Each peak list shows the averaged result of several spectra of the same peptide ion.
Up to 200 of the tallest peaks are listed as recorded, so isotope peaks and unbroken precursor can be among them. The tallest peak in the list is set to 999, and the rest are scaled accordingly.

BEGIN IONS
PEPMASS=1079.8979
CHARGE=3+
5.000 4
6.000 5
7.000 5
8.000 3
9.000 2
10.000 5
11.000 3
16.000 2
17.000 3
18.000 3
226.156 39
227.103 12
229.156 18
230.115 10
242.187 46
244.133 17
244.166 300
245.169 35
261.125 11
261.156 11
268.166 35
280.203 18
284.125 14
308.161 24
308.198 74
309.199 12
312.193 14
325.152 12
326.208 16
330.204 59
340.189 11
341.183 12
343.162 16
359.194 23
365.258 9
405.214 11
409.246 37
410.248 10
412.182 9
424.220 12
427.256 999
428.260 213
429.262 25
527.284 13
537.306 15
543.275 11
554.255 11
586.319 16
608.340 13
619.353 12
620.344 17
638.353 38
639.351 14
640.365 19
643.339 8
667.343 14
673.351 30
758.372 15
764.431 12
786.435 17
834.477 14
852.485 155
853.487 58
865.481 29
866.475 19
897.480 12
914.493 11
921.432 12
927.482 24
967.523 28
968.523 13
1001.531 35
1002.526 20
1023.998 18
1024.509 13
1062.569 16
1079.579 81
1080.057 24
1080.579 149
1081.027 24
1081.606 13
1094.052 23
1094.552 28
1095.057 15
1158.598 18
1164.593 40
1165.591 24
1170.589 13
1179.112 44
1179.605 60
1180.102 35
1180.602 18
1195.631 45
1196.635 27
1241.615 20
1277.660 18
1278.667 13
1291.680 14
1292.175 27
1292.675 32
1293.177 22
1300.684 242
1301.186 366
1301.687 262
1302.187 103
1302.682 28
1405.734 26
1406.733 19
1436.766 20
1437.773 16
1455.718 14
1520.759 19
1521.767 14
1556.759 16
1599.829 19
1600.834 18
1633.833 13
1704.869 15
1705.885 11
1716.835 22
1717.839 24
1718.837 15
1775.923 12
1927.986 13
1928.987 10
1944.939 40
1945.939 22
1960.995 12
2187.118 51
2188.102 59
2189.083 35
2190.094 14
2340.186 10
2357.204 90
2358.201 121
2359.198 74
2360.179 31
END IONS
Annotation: y2 at 244.166 | y3 at 359.194 | y5 at 586.319 | y6 at 673.351 | y7 at 786.435 | y8 at 914.493 | y9 at 1001.531 | y10 at 1164.593 | y12 at 1405.734 | y13 at 1520.759 | y14 at 1633.833 | y15 at 1704.869 | y16 at 1775.923 | y20 at 2187.118 | y20++ at 1094.052 | y24++ at 1300.684 | b18 at 1960.995 | y2-H2O at 226.156 | y3-H2O at 341.183 | y8-NH3 at 897.480 | y24-H2O++ at 1291.680 | y24-NH3++ at 1292.175 | internal-PEG at 284.125 | internal-NLD at 343.162 | internal-QLY at 405.214 | internal-PEGQ at 412.182 | internal-PEGQAA at 554.255 | y2 isotope at 245.169 | y9 isotope at 1002.526 | y20++ isotope at 1094.552 | y20++ 2nd isotope at 1095.057 | y10 isotope at 1165.591 | y24-NH3++ isotope at 1292.675 | y24-NH3++ 2nd isotope at 1293.177 | y24++ isotope at 1301.186 | y24++ 2nd isotope at 1301.687 | y24++ 3rd isotope at 1302.187 | y12 isotope at 1406.733 | y13 isotope at 1521.767 | y15 isotope at 1705.885 | y20 isotope at 2188.102 | y20 2nd isotope at 2189.083 | y20 3rd isotope at 2190.094
Possible sequences:
1. FTFNKATLKPEGQAALDQLYSQLSNLDPK (secure)
Molecular formula: C146H229N37O46; Residues whose order the peaks leave open: F1-K5, A6-K9, P10-Q13, N25-L26, P28-K29

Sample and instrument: Taxon: Escherichia coli. Precursor fragmentation: HCD.